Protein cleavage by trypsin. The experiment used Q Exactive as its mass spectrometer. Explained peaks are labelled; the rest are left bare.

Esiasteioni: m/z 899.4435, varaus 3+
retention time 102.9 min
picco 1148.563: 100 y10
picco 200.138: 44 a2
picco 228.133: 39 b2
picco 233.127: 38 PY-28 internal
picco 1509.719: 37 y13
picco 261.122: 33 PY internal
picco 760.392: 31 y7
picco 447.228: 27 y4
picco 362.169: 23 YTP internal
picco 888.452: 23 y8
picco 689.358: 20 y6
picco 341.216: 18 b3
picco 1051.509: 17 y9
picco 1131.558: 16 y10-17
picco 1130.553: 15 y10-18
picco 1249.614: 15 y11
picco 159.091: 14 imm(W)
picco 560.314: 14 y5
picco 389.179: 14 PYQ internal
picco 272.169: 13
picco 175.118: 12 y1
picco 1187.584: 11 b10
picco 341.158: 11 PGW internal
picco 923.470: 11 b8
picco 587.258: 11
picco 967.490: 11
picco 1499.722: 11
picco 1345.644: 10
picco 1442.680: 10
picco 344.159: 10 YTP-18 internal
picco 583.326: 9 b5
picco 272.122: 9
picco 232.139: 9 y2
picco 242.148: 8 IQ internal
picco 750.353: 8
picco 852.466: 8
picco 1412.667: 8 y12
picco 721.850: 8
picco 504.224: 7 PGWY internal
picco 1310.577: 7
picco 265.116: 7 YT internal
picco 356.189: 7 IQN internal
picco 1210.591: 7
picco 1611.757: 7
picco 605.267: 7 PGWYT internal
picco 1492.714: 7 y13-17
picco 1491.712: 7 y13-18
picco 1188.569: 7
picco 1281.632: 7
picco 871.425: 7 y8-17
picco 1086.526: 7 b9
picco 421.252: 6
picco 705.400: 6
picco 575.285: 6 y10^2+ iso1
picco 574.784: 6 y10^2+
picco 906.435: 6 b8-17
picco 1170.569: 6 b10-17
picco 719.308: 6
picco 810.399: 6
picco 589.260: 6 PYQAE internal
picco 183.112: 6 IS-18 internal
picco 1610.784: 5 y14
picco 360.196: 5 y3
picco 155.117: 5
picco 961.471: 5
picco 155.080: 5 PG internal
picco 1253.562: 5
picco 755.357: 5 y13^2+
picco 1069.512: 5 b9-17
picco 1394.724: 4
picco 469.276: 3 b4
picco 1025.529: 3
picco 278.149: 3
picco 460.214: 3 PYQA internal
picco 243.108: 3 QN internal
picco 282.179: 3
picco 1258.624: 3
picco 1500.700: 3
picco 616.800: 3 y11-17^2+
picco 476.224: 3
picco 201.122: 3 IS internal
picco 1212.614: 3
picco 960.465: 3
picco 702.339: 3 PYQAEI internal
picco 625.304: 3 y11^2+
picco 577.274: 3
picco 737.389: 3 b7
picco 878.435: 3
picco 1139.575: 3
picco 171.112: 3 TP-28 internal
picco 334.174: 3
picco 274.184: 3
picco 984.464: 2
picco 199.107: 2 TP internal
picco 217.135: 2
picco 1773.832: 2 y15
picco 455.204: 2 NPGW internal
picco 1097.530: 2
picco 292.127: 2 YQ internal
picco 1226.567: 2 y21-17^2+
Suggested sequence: NIIQNPGWYTPYTPYQAEISQGR
ID confidence: near certain
PTMs: none
Calculated monoisotopic mass: 2695.3031 Da
Error: +2.1 ppm
Intensity explained: 78%
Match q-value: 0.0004
Order not fixed by the main ion series: N1-I2, P6-G7